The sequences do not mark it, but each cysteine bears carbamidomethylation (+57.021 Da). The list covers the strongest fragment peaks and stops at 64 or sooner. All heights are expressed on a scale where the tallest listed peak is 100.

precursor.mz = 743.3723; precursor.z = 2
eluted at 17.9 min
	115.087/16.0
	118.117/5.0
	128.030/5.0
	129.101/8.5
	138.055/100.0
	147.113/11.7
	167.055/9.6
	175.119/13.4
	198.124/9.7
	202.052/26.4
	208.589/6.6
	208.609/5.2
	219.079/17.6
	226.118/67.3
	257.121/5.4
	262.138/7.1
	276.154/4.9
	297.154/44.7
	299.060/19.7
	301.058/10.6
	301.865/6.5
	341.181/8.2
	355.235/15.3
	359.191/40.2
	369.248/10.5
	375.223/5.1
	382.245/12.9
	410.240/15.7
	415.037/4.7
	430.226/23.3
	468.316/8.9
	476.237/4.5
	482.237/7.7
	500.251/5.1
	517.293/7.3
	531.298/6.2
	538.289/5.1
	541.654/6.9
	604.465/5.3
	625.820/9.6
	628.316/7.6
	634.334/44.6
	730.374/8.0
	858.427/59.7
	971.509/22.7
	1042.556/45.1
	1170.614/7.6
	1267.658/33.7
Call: AM[Oxidation]PQAIGAQATAPDK 99%
Calculated mass: 1484.7293 Da; Mass error: +0.5 ppm; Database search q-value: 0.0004; Measured neutral mass: 1484.730 Da; Termini: one end was not made by the enzyme; Order taken from the database: A1-M2, G7-A8, Q9-T11
Peak labels: 129.101 y1-18, 147.113 y1, 198.124 int(PQ-28), 219.079 b2, 226.118 int(PQ), 257.121 int(GAQ), 262.138 y2, 297.154 int(PQA), 341.181 y3-18, 359.191 y3, 410.240 int(PQAI), 430.226 y4, 625.820 y13-17^2+, 628.316 b6, 634.334 y13^2+, 730.374 y7, 858.427 y9, 971.509 y10, 1042.556 y11, 1170.614 y12, 1267.658 y13

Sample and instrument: Proteolytic enzyme: trypsin. Spectra were recorded on Q Exactive using HCD fragmentation.